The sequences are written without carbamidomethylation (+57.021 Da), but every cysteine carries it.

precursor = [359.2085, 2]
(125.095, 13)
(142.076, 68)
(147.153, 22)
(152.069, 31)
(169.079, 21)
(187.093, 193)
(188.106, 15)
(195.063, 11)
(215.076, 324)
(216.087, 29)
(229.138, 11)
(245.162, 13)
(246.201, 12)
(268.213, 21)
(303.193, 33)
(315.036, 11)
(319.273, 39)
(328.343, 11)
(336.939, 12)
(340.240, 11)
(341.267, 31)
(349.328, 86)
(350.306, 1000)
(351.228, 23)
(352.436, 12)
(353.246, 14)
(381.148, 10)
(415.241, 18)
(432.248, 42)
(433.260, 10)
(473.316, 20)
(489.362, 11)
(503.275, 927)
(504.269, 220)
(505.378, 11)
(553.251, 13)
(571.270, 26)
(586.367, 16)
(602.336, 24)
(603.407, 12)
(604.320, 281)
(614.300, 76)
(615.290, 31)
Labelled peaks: y3 at 303.193, y4 at 432.248, y5 at 503.275, y6 at 604.320
Best match: LTAEGVK
Chance of being right: 80%
Neutral mass: 716.402 Da

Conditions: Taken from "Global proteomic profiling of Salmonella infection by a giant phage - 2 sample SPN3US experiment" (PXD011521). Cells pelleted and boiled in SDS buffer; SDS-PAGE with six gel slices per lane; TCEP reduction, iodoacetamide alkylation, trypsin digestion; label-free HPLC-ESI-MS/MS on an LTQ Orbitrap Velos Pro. enzyme=trypsin. Instrument of acquisition: LTQ Orbitrap Velos.